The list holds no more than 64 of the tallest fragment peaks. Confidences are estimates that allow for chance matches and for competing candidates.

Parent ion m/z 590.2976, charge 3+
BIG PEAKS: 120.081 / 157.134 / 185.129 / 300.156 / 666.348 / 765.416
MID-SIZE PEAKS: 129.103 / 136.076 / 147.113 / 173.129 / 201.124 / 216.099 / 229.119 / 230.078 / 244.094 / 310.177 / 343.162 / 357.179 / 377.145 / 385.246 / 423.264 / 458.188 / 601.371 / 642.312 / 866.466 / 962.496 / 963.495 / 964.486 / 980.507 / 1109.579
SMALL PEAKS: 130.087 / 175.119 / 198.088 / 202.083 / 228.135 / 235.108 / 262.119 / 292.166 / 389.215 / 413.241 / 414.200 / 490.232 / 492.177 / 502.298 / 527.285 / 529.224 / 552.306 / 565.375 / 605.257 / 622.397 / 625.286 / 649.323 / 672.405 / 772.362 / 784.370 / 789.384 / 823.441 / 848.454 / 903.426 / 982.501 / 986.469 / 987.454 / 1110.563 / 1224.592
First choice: LADINDFNTVNEIYK
How sure: 0.99
Elemental formula: C79H121N19O27; Mass error: +1.7 ppm; Explained intensity: 89%; Bond coverage: 13 of 14; Protein match: 2-iminobutanoate/2-iminopropanoate deaminase (RIDA, P52758); Residues: 83-97; Taxon: Homo sapiens; Neutral mass: 1767.871 Da; Stretches of unproven order: L1-A2
Marked peaks: 120.081 is F immonium | 129.103 is y1-H2O | 130.087 is y1-NH3 | 136.076 is Y immonium | 147.113 is y1 | 157.134 is a2 | 173.129 is int. TV-CO | 185.129 is b2 | 198.088 is int. NT-H2O | 201.124 is int. TV | 202.083 is int. ND-CO | 216.099 is int. NT | 228.135 is int. IN | 229.119 is int. DI | 230.078 is int. ND | 244.094 is int. NE | 262.119 is int. FN | 292.166 is y2-H2O | 300.156 is b3 | 310.177 is y2 | 343.162 is int. DIN | 357.179 is int. NEI | 377.145 is int. NDF | 385.246 is a4 | 413.241 is b4 | 414.200 is int. ADIN | 423.264 is y3 | 458.188 is int. DIND | 490.232 is int. INDF | 527.285 is b5 | 552.306 is y4 | 625.286 is b6-NH3 | 642.312 is b6 | 649.323 is y5-NH3 | 666.348 is y5 | 765.416 is y6 | 772.362 is b7-NH3 | 784.370 is y13-NH3++ | 789.384 is b7 | 848.454 is y7-H2O | 866.466 is y7 | 903.426 is b8 | 962.496 is y8-H2O | 963.495 is y8-H2O M+1 | 980.507 is y8 | 986.469 is b9-H2O | 987.454 is b9-NH3 | 1224.592 is y10-H2O

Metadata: Species of origin: Homo sapiens. Fragmentation was done with HCD.